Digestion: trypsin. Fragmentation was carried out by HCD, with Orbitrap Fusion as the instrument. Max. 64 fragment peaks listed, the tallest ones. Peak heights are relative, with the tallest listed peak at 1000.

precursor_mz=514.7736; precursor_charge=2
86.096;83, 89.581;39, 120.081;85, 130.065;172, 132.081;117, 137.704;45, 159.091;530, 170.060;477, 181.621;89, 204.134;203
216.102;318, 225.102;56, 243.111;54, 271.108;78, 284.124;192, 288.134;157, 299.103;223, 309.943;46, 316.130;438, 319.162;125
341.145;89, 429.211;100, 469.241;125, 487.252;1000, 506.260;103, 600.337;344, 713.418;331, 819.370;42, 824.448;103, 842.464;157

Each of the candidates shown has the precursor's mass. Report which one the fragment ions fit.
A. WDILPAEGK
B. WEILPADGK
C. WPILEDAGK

WEILPADGK, choice B.

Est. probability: 0.99
Fragment annotation:
y2 +GK: 204.13
y3 +D: 319.16
y5 +PA: 487.25
y6 +L: 600.34
y7 +I: 713.42
y8 +E: 842.46
b2 +WE: 316.13
b3 +I: 429.21
y5-18: 469.24
y8-18: 824.45
a2: 288.13
prec-17^2: 506.26
internal PAD: 284.12
internal PADG: 341.15
L/I immonium: 86.10
W immonium: 159.09